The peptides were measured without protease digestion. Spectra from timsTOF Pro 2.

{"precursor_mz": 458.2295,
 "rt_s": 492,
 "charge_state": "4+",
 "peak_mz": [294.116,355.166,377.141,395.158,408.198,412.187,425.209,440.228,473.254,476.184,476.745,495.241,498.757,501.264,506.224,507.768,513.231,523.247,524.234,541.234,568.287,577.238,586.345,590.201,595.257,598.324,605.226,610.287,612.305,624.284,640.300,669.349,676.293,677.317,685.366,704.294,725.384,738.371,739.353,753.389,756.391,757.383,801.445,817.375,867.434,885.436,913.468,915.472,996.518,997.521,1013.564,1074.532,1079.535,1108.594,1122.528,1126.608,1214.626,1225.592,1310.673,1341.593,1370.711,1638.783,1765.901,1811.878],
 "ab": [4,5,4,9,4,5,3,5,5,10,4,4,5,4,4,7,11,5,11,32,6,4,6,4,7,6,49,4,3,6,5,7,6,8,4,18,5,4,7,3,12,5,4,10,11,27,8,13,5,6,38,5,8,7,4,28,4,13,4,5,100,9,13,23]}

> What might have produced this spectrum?
M[Oxidation]RDGEVIKESKQEHK (0.99)

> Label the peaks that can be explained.
y5 = 669.349, y6 +S = 756.391, y7 +E = 885.436, y9 +IK = 1126.608, b4 = 476.184, b5 +E = 605.226, b6 +V = 704.294, b7 +I = 817.375, b9 +KE = 1074.532, y4-H2O = 523.247, y4-NH3 = 524.234, y6-H2O = 738.371, y6-NH3 = 739.353, y7-H2O = 867.434, y8-NH3 = 996.518, y8-NH3^2+ = 498.757, y9-H2O = 1108.594, b3-CH4SO = 355.166, b4-CH4SO = 412.187, b5-CH4SO = 541.234, b5-H2O^2+ = 294.116, b6-CH4SO = 640.300, b7-CH4SO = 753.389, a5 = 577.238, a6 = 676.293, internal QEH = 395.158, y6 isotope = 757.383

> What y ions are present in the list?
y5, y6, y7 and y9.

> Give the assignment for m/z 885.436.
m/z 885.436 is assigned as y7, that is, the last 7 residues (ESKQEHK), charge 1+.

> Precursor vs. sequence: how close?
Calc. m/z 458.2348, error -11.6 ppm.

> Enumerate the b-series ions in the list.
b4, b5, b6, b7 and b9.